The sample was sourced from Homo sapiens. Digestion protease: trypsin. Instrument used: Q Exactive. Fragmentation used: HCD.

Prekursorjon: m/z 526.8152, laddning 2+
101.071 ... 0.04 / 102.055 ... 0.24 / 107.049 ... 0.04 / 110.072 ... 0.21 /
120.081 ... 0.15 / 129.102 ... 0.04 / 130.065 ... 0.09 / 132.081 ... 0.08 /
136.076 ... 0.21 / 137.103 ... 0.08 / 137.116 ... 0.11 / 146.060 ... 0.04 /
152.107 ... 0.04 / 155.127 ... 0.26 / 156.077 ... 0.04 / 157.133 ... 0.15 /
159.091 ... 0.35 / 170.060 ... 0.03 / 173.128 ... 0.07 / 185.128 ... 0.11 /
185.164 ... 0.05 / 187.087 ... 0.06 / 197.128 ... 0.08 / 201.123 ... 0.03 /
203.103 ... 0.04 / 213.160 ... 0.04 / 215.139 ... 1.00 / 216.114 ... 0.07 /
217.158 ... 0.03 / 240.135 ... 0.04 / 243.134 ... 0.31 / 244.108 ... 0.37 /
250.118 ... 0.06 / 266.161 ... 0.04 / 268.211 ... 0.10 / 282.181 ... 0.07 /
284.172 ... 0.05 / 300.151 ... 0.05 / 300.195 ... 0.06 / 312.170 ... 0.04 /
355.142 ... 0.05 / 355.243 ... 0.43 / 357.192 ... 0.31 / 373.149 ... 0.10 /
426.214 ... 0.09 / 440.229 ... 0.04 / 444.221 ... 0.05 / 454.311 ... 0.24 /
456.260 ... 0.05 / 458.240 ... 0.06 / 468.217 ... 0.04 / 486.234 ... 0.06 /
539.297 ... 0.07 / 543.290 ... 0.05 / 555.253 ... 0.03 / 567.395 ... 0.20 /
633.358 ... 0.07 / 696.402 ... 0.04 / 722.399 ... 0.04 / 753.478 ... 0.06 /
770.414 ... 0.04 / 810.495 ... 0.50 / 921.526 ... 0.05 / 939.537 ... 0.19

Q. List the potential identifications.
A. LEGWLVSIK(+8.01), probability 0.99

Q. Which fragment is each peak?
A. a_2 215.139, y_7 810.495, y_3 355.243, int(GW) 244.108, imm. W 159.091, b_2 243.134, int(GWL) 357.192, y_1 155.127, y_4 454.311, imm. E 102.055, y_5 567.395, y_8 939.537, y_1-H2O 137.116, int(EGW) 373.149, y_2 268.211, int(SI-CO) 173.128, int(GW-CO) 216.114, a_4 458.240, y_6 753.478, b_4 486.234, int(EGW-H2O) 355.142, int(LV-CO) 185.164, y_8-H2O 921.526, int(GWLV) 456.260, int(LV) 213.160, int(SI) 201.123

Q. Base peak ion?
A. m/z: 215.139 | Ion: a_2 | Description: the first 2 residues (LE), charge 1+, minus CO